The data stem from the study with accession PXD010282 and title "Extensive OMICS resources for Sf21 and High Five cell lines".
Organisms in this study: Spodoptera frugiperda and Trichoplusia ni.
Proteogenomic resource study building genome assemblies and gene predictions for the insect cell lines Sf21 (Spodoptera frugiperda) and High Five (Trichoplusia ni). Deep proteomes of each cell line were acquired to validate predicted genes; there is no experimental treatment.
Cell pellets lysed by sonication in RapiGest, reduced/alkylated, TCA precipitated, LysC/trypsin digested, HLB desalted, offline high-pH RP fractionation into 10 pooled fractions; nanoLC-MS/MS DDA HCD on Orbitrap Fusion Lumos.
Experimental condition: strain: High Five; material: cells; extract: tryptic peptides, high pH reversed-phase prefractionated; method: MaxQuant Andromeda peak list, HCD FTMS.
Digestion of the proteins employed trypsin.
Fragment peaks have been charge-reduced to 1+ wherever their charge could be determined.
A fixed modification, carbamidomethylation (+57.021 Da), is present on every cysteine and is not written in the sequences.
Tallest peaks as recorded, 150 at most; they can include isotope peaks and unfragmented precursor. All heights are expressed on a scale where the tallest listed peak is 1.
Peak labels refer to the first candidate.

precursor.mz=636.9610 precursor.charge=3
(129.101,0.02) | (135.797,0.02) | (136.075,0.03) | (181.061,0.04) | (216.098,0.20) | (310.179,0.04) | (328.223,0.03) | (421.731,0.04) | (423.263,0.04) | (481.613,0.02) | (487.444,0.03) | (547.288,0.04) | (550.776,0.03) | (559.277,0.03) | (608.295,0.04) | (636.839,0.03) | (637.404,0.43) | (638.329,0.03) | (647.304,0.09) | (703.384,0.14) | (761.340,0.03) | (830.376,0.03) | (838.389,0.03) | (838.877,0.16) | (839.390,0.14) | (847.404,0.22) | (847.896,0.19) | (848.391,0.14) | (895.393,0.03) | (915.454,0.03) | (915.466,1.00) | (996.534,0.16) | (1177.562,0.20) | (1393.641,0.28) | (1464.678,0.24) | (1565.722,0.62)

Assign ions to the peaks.
547.288 y5, 703.384 y6 +R, 915.466 y8 +PD, 1177.562 y10 +FD, 1393.641 y12 +TD, 1464.678 y13 +A, 1565.722 y14 +T, 847.404 y15++ +Q, 216.098 b2 +SQ, 838.389 y15-H2O++, 838.877 y15-NH3++

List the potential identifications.
SQQTATDFDPDRPSTSR (prob. 0.99)

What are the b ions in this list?
b2.